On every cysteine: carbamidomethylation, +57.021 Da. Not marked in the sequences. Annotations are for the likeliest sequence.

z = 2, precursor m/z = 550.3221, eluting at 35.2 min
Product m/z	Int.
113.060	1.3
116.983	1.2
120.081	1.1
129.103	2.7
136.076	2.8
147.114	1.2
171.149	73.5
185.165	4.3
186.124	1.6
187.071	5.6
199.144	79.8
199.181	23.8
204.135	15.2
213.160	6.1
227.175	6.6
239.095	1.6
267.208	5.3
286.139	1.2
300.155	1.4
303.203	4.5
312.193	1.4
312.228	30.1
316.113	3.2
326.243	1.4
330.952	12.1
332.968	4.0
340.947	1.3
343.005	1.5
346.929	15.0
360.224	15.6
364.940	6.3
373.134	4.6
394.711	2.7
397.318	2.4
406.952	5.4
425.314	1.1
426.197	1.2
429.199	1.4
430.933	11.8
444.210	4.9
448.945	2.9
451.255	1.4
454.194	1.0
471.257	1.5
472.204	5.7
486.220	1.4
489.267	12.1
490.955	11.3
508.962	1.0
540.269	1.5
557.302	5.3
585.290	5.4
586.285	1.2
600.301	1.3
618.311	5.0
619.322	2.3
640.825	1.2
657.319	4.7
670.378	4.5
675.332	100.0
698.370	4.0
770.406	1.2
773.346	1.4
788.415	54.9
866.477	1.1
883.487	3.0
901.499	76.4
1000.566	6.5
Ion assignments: 675.332 y7 | 199.144 b2 | 901.499 y9 | 171.149 a2 | 788.415 y8 | 312.228 b3 | 199.181 internal-LI-CO | 360.224 y4 | 204.135 y2 | 489.267 y5 | 227.175 internal-LI | 1000.566 y10 | 213.160 internal-VL | 187.071 internal-GE | 618.311 y6 | 657.319 y7-H2O | 373.134 internal-GEQ(+0.98)G | 303.203 y3 | 185.165 internal-VL-CO | 316.113 internal-GEQ(+0.98) | 883.487 y9-H2O | 129.103 y1-H2O | 394.711 y8(2+) | 397.318 a4 | 186.124 y2-H2O | 300.155 internal-IGE | 429.199 internal-IGEQ(+0.98) | 451.255 y9(2+) | 326.243 internal-VLI | 600.301 y6-H2O | 770.406 y8-H2O | 147.114 y1 | 286.139 internal-Q(+0.98)GV | 425.314 b4
Putative peptide: VVLIGEQ(+0.98)GVGK (prob. 99%)
Mods: deamidation on Q7
Elemental formula: C49H86N12O16
Precursor mass error: +1.1 ppm
Source protein: GTP-binding protein GEM (GEM, P55040)
Position in protein: 78-88
Order taken from the database: none

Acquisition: organism=Homo sapiens. Enzyme used for proteolysis: trypsin. Ions fragmented via HCD.